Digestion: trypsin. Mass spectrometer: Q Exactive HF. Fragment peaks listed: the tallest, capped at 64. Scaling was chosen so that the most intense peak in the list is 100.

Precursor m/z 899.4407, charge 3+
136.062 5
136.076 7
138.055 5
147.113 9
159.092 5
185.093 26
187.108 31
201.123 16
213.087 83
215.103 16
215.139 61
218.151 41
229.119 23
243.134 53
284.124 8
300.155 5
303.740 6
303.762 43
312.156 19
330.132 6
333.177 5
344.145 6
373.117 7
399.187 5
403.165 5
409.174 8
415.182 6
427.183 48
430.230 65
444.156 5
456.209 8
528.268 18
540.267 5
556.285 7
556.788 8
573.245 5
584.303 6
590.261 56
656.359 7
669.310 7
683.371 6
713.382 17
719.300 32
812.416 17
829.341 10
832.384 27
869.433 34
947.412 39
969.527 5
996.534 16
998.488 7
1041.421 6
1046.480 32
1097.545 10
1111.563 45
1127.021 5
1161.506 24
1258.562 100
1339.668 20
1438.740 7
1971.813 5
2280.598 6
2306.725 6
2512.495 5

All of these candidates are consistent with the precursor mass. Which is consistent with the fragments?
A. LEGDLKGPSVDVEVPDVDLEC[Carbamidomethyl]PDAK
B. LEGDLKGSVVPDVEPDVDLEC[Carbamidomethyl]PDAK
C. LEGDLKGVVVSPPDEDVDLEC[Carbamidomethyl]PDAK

Choice A, LEGDLKGPSVDVEVPDVDLEC[Carbamidomethyl]PDAK. Counting the matched b and y ions gives 22 for A, 18 for B and 16 for C.

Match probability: 0.99
Assignments:
| m/z | ion |
|---|---|
| 147.11 | y1 |
| 185.09 | int(PS) |
| 187.11 | int(SV) |
| 201.12 | y2-17 |
| 213.09 | int(PD) |
| 215.10 | int(VD) |
| 215.14 | a2 |
| 218.15 | y2 |
| 229.12 | int(DL) |
| 243.13 | b2 |
| 284.12 | int(PDA) |
| 300.16 | b3 |
| 312.16 | int(VPD) |
| 330.13 | int(DVD) |
| 333.18 | y3 |
| 344.15 | int(DVE) |
| 373.12 | int(C[Carbamidomethyl]PD) |
| 399.19 | int(PSVD) |
| 403.17 | int(LEC[Carbamidomethyl]) |
| 415.18 | b4 |
| 427.18 | int(PDVD) |
| 430.23 | y4 |
| 444.16 | int(C[Carbamidomethyl]PDA) |
| 528.27 | b5 |
| 540.27 | int(PDVDL) |
| 556.29 | b11(2+) |
| 556.79 | b11(2+) isotope |
| 590.26 | y5 |
| 656.36 | b6 |
| 669.31 | int(PDVDLE) |
| 713.38 | b7 |
| 719.30 | y6 |
| 832.38 | y7 |
| 947.41 | y8 |
| 996.53 | b10 |
| 1046.48 | y9 |
| 1111.56 | b11 |
| 1161.51 | y10 |
| 1258.56 | y11 |
| 1339.67 | b13 |
| 1438.74 | b14 |